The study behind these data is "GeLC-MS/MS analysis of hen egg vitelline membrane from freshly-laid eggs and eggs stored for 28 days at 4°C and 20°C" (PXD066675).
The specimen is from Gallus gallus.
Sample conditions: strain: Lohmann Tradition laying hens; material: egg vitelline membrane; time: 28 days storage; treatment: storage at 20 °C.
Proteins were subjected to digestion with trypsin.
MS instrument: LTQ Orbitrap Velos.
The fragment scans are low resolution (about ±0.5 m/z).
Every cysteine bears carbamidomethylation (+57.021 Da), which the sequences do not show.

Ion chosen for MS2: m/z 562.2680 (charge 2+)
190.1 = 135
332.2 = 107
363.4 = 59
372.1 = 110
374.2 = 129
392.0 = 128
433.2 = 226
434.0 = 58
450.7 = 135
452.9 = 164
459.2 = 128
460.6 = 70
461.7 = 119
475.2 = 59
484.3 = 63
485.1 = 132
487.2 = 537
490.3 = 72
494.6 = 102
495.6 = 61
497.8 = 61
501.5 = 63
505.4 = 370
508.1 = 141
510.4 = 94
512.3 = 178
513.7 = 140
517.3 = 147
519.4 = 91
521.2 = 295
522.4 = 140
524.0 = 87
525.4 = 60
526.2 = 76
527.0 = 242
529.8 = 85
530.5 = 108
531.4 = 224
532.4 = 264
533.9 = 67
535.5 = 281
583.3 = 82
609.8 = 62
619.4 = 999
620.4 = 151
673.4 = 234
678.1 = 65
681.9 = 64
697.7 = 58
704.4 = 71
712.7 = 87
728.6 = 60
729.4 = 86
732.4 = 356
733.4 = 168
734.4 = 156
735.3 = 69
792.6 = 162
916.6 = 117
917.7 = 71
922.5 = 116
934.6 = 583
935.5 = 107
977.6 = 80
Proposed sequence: [Acetyl]-M[Oxidation]DSISVTNAK [99%]
PTMs: acetylation on the N-terminus and oxidation on M1
Precursor error: -1.1 ppm
Explained intensity: 47%
Cleavages seen: 7 of 9
Peak assignments: 332.2: y3 +NAK, 433.2: y4 +T, 532.4: y5 +V, 619.4: y6 +S, 732.4: y7 +I, 934.6: y9 +DS, 190.1: b1 +[Acetyl]-M[Oxidation], 392.0: b3 +DS, 505.4: b4 +I, 977.6: b9, 374.2: b3-H2O, 487.2: b4-H2O, 673.4: b6-H2O, 620.4: y6 isotope, 733.4: y7 isotope, 935.5: y9 isotope